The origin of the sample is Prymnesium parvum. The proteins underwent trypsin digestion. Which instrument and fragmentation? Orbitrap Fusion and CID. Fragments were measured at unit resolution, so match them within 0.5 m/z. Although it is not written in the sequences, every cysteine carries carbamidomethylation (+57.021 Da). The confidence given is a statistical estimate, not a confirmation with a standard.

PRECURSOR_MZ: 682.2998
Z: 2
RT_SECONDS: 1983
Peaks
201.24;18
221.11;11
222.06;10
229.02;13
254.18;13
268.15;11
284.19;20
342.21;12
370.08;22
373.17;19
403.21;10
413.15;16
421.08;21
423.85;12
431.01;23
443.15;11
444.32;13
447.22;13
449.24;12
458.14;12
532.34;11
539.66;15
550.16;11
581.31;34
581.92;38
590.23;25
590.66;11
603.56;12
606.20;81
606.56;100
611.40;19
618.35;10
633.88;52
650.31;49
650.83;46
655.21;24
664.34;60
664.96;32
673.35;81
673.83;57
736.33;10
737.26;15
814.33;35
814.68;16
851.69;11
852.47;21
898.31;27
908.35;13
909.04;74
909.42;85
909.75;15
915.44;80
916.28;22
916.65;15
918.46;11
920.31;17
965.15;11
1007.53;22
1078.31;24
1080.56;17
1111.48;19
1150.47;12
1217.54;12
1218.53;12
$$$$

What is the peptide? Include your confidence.
SPTYTGM[Oxidation]YYHK - very high

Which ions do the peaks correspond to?
268.15 = b3-H2O; 284.19 = y2; 421.08 = a4; 447.22 = y3; 449.24 = b4; 458.14 = y7²⁺; 532.34 = b5-H2O; 550.16 = b5; 673.35 = precursor-H2O²⁺; 736.33 = b7-H2O; 814.33 = y6; 898.31 = y7-NH3; 915.44 = y7; 916.28 = y7 iso1; 1078.31 = y8; 1080.56 = b9; 1217.54 = b10

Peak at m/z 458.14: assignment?
mz=458.14; ion=y7²⁺; description=the last 7 residues (TGMYYHK), charge 2+

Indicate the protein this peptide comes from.
Uncharacterized protein (AB1Y20_001295, A0AB34K7E0), residues 269 to 279.